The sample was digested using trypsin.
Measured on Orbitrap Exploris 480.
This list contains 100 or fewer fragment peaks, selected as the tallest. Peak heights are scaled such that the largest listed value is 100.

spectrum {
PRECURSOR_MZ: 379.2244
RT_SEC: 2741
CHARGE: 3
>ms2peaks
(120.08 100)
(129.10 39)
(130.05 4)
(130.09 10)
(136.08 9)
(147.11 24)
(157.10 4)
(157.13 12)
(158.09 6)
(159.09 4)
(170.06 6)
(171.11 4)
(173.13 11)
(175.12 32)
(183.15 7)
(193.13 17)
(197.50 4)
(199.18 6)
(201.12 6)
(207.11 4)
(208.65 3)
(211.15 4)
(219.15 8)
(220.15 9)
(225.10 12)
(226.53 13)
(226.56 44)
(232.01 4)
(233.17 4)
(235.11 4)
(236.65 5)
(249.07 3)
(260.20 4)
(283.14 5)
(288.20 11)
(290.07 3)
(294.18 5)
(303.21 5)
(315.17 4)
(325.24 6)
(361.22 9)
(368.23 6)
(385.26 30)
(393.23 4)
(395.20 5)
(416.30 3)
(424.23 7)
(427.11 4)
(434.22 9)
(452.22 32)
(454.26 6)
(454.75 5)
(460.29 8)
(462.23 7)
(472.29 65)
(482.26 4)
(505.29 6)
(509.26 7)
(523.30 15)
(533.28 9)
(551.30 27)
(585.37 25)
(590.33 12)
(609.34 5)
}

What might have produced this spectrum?
HSGLGVISPLR
Match confidence: very high, 99%
Other candidates: none in contention

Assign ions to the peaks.
175.12 y1 +R
288.20 y2 +L
385.26 y3 +P
193.13 y3++
472.29 y4 +S
236.65 y4++
585.37 y5 +I
225.10 b2 +HS
395.20 b4 +GL
452.22 b5 +G
551.30 b6 +V
158.09 y1-NH3
368.23 y3-NH3
434.22 b5-H2O
533.28 b6-H2O
424.23 a5
523.30 a6
315.17 internal SGLG

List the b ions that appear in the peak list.
b2, b4, b5 and b6.

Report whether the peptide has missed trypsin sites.
No, none.

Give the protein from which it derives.
Glycosyl transferase (Ferpe_1851, H9UEF8), residues 702 to 712.

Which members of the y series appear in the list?
y1, y2, y3, y4 and y5.